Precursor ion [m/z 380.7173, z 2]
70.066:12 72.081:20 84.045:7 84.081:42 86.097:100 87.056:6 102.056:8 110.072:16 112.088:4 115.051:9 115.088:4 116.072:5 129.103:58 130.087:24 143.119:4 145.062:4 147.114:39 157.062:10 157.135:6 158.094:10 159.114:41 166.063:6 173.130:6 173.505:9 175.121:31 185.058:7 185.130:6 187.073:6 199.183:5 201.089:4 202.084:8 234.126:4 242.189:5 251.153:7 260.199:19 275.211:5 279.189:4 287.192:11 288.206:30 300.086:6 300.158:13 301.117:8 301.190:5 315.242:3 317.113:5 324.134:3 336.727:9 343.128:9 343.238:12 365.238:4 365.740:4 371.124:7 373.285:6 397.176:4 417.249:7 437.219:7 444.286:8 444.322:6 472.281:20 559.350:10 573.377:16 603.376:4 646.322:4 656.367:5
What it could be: {"SNDALIK": "near certain"}
Monoisotopic mass: 759.4127 Da; Precursor error: +9.7 ppm; Explained intensity: 47%; Bond coverage: 5 of 6; Protein: Fatty acid synthase subunit alpha (FAS2, P19097); Position in protein: 443-449; Species: Saccharomyces cerevisiae; Observed mass: 759.420 Da
Fragment ions:
84.08,imm K-17
86.10,imm L/I
87.06,imm N
129.10,y1-18
130.09,y1-17
147.11,y1
185.06,b2-17
202.08,b2
242.19,y2-18
260.20,y2
300.09,b3-17
300.16,internal DAL
301.12,internal NDA
317.11,b3
371.12,b4-17
373.29,y3
444.32,y4
559.35,y5
656.37,y6-17

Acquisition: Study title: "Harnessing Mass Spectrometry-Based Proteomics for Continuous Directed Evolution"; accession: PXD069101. Sample source (organism): Saccharomyces cerevisiae. Recorded for this sample: method: nano C18 LC, Orbitrap Fusion DDA, label-free. The digestion used trypsin. MS2 fragmentation method: HCD.